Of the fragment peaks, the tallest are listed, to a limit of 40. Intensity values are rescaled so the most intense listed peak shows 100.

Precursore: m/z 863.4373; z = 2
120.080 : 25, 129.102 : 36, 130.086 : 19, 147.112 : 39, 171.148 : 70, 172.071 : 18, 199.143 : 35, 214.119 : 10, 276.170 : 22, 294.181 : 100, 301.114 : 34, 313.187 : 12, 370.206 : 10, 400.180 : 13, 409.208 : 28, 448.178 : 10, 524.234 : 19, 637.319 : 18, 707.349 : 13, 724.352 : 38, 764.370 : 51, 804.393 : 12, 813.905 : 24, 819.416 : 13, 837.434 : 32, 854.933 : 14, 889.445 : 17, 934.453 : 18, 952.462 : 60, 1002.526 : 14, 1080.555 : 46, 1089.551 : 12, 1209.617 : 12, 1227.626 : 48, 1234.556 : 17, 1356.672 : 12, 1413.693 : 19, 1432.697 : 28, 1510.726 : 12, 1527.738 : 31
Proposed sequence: VVNGEFKDLSLDDFK [0.99]
Modified residues: none | Chemical formula: C78H120N18O26 | Mass error: -1.2 ppm | Intensity explained: 94% | Bond coverage: 14 of 14 | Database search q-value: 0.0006 | From protein: Thioredoxin-dependent peroxide reductase, mitochondrial (PRDX3, P30048) | Position in protein: 77-91 | Neutral mass: 1724.860 Da | Specificity: one end was not made by the enzyme | Residues whose order the peaks leave open: none
What each peak is:
120.080 : 25 = imm. F, 129.102 : 36 = y1-H2O, 130.086 : 19 = y1-NH3, 147.112 : 39 = y1, 171.148 : 70 = a2, 172.071 : 18 = internal-NG, 199.143 : 35 = b2, 214.119 : 10 = internal-VN, 276.170 : 22 = y2-H2O, 294.181 : 100 = y2, 301.114 : 34 = internal-NGE, 313.187 : 12 = b3, 370.206 : 10 = b4, 400.180 : 13 = internal-VNGE, 409.208 : 28 = y3, 448.178 : 10 = unassigned, 524.234 : 19 = y4, 637.319 : 18 = y5, 707.349 : 13 = y12 2+, 724.352 : 38 = y6, 764.370 : 51 = y13 2+, 804.393 : 12 = unassigned, 813.905 : 24 = y14 2+, 819.416 : 13 = unassigned, 837.434 : 32 = y7, 854.933 : 14 = prec-NH3 2+, 889.445 : 17 = b8, 934.453 : 18 = y8-H2O, 952.462 : 60 = y8, 1002.526 : 14 = b9, 1080.555 : 46 = y9, 1089.551 : 12 = b10, 1209.617 : 12 = y10-H2O, 1227.626 : 48 = y10, 1234.556 : 17 = unassigned, 1356.672 : 12 = y11, 1413.693 : 19 = y12, 1432.697 : 28 = b13, 1510.726 : 12 = unassigned, 1527.738 : 31 = y13

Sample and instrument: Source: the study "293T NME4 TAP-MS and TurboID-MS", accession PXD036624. The sample material stems from Homo sapiens. Conditions of this sample: strain: HEK293T; material: cells; treatment: bait: NME4. Proteins were digested with trypsin. Fragment spectra were generated by HCD and measured on Q Exactive HF.